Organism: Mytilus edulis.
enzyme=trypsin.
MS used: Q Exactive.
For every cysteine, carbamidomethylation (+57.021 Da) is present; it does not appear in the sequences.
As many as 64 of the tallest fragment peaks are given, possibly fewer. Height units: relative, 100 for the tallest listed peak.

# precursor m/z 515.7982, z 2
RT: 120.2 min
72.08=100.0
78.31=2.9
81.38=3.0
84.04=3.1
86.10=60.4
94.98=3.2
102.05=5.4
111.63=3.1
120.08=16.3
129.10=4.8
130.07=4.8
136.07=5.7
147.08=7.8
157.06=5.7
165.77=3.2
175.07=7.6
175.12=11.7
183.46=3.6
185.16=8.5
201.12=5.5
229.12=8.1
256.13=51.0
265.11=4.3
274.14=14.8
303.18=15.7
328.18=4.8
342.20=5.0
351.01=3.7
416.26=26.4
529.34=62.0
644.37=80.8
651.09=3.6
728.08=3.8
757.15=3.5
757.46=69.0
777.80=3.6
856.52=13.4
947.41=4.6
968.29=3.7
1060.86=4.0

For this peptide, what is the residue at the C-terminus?
Arginine, i.e. R.

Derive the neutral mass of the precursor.
Mass (neutral) 1029.582 Da, computed as (m/z − 1.00728) × 2.

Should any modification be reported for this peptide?
No.

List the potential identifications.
{"SSVLDILAGR": "99%"}

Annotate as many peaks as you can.
ion	m/z
y1	175.12
y3	303.18
y4	416.26
y5	529.34
y6	644.37
y7	757.46
y8	856.52
b2	175.07
b3	274.14
b2-H2O	157.06
b3-H2O	256.13
a2	147.08
internal-LD-CO	201.12
internal-LD	229.12
internal-VLD	328.18
internal-LDI	342.20
imm(V)	72.08
imm(L/I)	86.10